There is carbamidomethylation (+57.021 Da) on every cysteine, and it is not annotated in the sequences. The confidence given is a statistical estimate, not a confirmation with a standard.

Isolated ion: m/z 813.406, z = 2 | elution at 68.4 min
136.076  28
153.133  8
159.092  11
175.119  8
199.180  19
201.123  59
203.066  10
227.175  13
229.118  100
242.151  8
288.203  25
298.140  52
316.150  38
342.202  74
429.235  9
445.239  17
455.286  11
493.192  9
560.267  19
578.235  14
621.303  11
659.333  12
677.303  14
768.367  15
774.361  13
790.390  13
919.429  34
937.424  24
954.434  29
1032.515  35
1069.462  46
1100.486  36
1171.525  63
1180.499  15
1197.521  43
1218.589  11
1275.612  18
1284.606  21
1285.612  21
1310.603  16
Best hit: DLLIAYYDVDYEK(+6.02), almost certain, 99%
Mods: a heavy SILAC label on K13 | Calculated monoisotopic mass: 1624.7968 Da | Intensity explained: 54% | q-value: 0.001 | Order not fixed by the main ion series: D1-L2, Y11-E12
Peak labels: 229.118 = b2; 342.202 = b3; 1171.525 = y9; 201.123 = a2; 1100.486 = y8; 136.076 = Imm-Y; 937.424 = y7; 1285.612 = y10 iso1; 1284.606 = y10; 199.180 = int LL-28; 560.267 = y4; 445.239 = y3; 774.361 = y6; 227.175 = int LL; 659.333 = y5; 455.286 = b4; 493.192 = int YDVD; 153.133 = y1

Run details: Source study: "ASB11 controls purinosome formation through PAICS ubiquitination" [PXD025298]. The sample is from Homo sapiens. Conditions of this sample: material: kidney cells; treatment: proteasome inhibitor MG132; dose: 1 mM; time: 16 hours; medium: SILAC DMEM with 10% dialyzed fetal bovine serum; extract: K-ε-GG ubiquitin remnant peptide enrichment; method: SILAC (heavy Arg10/Lys6 vs light), Orbitrap Elite; silac mix: ASB11 overexpression (heavy) vs empty vector (light). Protein digestion was performed with trypsin. For these spectra the fragmentation method was HCD.